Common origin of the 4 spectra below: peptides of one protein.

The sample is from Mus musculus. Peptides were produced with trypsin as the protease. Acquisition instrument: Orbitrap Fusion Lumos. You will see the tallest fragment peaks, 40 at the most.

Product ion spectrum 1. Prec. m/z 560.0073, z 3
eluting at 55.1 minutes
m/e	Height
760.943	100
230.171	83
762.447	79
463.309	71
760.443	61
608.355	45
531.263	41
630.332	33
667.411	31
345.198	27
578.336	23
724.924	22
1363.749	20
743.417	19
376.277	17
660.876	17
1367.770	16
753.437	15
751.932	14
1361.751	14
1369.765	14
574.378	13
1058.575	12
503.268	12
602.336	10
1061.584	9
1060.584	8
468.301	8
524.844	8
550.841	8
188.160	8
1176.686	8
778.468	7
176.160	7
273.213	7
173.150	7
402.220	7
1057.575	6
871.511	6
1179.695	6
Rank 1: (tmt)-DGEVIK(tmt)DSK(tmt) (prob. 0.99)
What each peak is:
230.171  cleaved tag
345.198  b1+
376.277  y1+
402.220  b2+
463.309  y2+
468.301  y4++
503.268  a3+
524.844  y5++
531.263  b3+
550.841  b6++
574.378  y6++
578.336  y3+
602.336  a4+
608.355  b7++
630.332  b4+
667.411  y8++
743.417  b5+

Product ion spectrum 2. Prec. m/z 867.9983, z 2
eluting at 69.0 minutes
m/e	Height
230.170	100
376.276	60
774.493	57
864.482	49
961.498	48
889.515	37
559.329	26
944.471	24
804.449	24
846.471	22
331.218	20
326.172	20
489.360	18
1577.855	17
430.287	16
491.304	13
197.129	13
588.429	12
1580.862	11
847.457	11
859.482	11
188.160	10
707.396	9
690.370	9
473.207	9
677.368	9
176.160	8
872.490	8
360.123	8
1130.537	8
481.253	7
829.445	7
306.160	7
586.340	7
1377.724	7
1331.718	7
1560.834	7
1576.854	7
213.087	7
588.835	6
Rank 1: (tmt)-TVEMRDGEVIK(tmt) (prob. 0.99)
What each peak is:
230.170  cleaved tag
331.218  b1+
376.276  y1+
430.287  b2+
481.253  b6++
489.360  y2+
559.329  b3+
588.429  y3+
588.835  y8++
690.370  b4+
774.493  y5+
829.445  b5-NH3+
846.471  b5+
859.482  parent-NH3++
872.490  y6-NH3+
889.515  y6+
944.471  b6-NH3+
961.498  b6+
1130.537  b8-NH3+

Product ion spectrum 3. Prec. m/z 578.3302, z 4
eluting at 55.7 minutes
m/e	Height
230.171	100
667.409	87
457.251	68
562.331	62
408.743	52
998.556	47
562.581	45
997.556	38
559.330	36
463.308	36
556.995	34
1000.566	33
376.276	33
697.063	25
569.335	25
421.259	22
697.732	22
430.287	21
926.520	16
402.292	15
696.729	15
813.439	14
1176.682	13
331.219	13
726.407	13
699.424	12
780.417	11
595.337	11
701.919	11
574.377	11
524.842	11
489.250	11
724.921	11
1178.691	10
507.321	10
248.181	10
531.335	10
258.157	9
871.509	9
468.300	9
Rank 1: (tmt)-TVEM(ox)RDGEVIK(tmt)DSK(tmt) (prob. 0.99)
What each peak is:
230.171  cleaved tag
331.219  b1+
376.276  y1+
402.292  a2+
430.287  b2+
463.308  y2+
468.300  y4++
489.250  b6++
524.842  y5++
531.335  a3+
559.330  b3+
562.331  parent-CH4SO++++
562.581  parent-CH4SO++++ iso1
574.377  y6++
667.409  y8++
724.921  y9++

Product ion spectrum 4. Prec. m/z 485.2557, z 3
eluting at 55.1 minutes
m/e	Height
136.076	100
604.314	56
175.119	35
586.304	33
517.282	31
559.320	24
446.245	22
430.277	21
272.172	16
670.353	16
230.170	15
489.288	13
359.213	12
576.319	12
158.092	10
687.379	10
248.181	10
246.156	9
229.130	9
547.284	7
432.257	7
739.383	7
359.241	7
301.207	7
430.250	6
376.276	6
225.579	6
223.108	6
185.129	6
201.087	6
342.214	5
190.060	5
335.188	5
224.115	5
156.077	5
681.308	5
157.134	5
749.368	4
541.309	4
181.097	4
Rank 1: (tmt)-ESASYQEALAR (prob. 0.99)
What each peak is:
136.076  Y immonium
157.134  AL-CO internal
158.092  y1-NH3+
175.119  y1+
185.129  AL internal
201.087  EA internal
229.130  y2-NH3+
230.170  cleaved tag
246.156  y2+
335.188  y6-H2O++
342.214  y3-NH3+
359.213  b1+
359.241  y3+
430.277  y4+
446.245  b2+
489.288  a3+
517.282  b3+
541.309  y5-H2O+
559.320  y5+
576.319  a4+
586.304  b4-H2O+
604.314  b4+
670.353  y6-NH3+
687.379  y6+
749.368  b5-H2O+

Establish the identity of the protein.
Glial fibrillary acidic protein (Gfap, P03995).

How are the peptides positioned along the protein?
ESASYQEALAR (317-327), TVEMRDGEVIK (409-419), TVEMRDGEVIKDSK (409-422), DGEVIKDSK (414-422).

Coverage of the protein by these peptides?
25 of 430 residues, which is 6%.